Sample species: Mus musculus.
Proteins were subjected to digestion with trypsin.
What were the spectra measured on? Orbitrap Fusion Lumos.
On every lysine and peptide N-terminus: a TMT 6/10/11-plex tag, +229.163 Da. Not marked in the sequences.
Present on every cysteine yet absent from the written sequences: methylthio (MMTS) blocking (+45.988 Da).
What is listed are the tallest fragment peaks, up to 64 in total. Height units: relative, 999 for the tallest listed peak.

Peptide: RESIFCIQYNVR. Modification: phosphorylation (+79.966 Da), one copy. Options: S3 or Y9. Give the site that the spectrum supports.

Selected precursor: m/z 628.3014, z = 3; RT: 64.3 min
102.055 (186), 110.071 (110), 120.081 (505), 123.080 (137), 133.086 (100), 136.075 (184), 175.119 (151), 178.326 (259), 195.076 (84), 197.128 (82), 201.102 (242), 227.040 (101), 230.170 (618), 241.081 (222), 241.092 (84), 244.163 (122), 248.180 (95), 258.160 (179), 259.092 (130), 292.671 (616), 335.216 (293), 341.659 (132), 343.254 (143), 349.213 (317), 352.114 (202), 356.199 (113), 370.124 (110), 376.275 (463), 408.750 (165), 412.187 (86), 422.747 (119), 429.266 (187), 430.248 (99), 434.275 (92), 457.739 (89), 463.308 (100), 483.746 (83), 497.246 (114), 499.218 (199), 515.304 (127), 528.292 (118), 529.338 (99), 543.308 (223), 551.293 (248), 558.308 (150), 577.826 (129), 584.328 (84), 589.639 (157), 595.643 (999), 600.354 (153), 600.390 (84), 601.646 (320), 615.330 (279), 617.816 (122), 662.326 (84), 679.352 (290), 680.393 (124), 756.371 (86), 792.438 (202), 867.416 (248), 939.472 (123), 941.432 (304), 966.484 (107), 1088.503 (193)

The site turns out to be S3: RES[+79.9663]IFCIQYNVR. Putting the modification on S3 matches y4+ at 551.293, y5+ at 679.352 and y7+ at 941.432; putting it on Y9 does not.

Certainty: firm, 99%
Peak assignments:
102.055: imm E
120.081: imm F
136.075: imm Y
175.119: y1+
230.170: whole tag
258.160: b2++
292.671: b3-H3PO4++
341.659: b3++
349.213: b4-H3PO4++
422.747: b5-H3PO4++
497.246: b6-H3PO4++
551.293: y4+
595.643: p-H3PO4+++
617.816: b8-H3PO4++
662.326: y5-NH3+
679.352: y5+
756.371: b10-H3PO4++
792.438: y6+
941.432: y7+
1088.503: y8+